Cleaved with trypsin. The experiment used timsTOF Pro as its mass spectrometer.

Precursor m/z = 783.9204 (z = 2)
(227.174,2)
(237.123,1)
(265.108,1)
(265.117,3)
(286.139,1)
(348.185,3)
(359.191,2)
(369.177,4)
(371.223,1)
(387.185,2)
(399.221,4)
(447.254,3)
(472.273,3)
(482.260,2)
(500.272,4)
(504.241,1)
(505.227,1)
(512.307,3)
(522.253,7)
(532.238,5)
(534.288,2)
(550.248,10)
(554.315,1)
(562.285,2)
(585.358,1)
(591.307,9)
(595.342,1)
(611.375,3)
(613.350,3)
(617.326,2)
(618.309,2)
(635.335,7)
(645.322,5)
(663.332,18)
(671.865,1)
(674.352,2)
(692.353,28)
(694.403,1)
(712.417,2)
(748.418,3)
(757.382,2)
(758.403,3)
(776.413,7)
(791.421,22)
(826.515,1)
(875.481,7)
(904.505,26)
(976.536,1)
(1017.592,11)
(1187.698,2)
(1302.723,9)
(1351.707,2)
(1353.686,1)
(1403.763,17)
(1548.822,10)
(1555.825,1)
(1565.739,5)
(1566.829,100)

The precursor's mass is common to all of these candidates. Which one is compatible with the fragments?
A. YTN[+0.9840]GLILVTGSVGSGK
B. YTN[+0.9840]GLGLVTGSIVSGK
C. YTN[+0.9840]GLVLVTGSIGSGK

Candidate A: YTN[+0.9840]GLILVTGSVGSGK.

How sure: firm
Assigned peaks:
1566.829	precursor
692.353	y8
904.505	y10
791.421	y9
663.332	b6
1403.763	y15
1017.592	y11
550.248	b5
1302.723	y14
591.307	y7
635.335	a6
522.253	a5
875.481	b8
776.413	b7
645.322	b6-H2O
532.238	b5-H2O
399.221	int(N[+0.9840]GLI)
758.403	b7-H2O
348.185	y4
265.117	b2
447.254	y5
748.418	a7
534.288	y6
387.185	int(TN[+0.9840]GL)
227.174	int(LI)
1187.698	y13
237.123	a2
286.139	int(N[+0.9840]GL)
976.536	b9